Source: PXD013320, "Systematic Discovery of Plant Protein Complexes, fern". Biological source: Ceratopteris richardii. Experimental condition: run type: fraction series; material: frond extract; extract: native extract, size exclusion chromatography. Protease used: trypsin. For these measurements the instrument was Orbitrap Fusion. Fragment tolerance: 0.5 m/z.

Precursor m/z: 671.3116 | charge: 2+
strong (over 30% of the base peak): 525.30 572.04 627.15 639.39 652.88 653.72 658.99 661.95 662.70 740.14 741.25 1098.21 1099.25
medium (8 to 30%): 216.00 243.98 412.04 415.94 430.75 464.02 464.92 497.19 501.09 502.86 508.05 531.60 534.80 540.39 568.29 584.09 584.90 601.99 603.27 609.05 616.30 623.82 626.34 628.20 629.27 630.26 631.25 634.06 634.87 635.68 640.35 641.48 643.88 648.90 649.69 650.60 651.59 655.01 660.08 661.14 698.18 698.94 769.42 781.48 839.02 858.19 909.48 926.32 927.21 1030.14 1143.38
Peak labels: y4 at 464.02 | y5 at 627.15 | y6 at 740.14 | y8 at 926.32 | y10 at 1098.21 | b2 at 243.98 | b4 at 415.94 | b5 at 502.86 | b6 at 601.99 | y5-H2O at 609.05 | b6-H2O at 584.09 | b7-NH3 at 698.18 | a2 at 216.00 | precursor-H2O++ at 661.95 | y5 isotope at 628.20 | y8 isotope at 927.21
Top candidate: NEGDSVIYSTEK
Certainty: 99%
Error: -0.7 ppm
Intensity explained: 30%
Bond coverage: 6 of 11
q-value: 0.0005
Species: Ceratopteris richardii
Residues whose order the peaks leave open: N1-E2, G3-D4, S9-K12